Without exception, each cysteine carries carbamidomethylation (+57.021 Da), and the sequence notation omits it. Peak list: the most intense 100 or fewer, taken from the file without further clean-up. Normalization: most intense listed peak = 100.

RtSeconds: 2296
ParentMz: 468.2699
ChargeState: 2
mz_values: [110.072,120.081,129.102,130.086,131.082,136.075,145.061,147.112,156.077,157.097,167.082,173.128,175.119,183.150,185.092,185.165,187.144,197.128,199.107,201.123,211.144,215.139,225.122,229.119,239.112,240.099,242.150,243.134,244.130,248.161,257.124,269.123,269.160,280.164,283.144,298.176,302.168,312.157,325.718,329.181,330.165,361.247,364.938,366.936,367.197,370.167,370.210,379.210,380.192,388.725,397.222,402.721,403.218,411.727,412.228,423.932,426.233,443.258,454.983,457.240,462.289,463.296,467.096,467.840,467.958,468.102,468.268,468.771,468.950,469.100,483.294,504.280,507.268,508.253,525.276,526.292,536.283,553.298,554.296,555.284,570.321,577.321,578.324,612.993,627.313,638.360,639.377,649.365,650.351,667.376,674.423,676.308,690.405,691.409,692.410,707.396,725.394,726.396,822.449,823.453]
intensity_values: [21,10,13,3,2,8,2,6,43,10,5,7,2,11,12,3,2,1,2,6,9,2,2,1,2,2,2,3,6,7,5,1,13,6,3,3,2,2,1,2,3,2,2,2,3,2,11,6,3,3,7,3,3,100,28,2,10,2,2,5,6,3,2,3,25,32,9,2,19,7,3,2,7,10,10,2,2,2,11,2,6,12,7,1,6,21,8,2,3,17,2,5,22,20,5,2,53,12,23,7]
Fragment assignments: imm(H) 110.072, y1 156.077, internal-PS-CO 157.097, internal-PS-H2O 167.082, internal-SL-CO 173.128, a2 183.150, internal-PS 185.092, internal-SL 201.123, b2 211.144, internal-LQ 242.150, internal-QQ 257.124, y2 269.160, b3-H2O 280.164, b3 298.176, internal-SLQ 329.181, internal-LQQ 370.210, y3-H2O 379.210, y3-NH3 380.192, y3 397.222, y7-H2O^2 402.721, y7^2 411.727, y7^2 isotope 412.228, internal-PSLQ 426.233, internal-SLQQ 457.240, parent^2 468.268, parent^2 isotope 468.771, internal-LQQL 483.294, y4-H2O 507.268, y4-NH3 508.253, y4 525.276, internal-PSLQQ 554.296, y5 638.360, b6-H2O 649.365, b6-NH3 650.351, b6 667.376, y6 725.394, y6 isotope 726.396, y7 822.449, y7 isotope 823.453
ID: IPSLQQLH
Match confidence: very strong, 99%
PTMs: none
Elemental formula: C42H70N12O12
Precursor error: +1.7 ppm
Share of listed intensity explained: 62%
Backbone bonds with an ion: 7 of 7
Source protein: Leucine-rich repeat-containing protein 27 (LRRC27, Q9C0I9)
Organism: Homo sapiens
Precursor neutral mass: 934.525 Da
Residues the ladder does not order: none

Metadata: Source species: Homo sapiens. The experiment used HCD for fragmentation.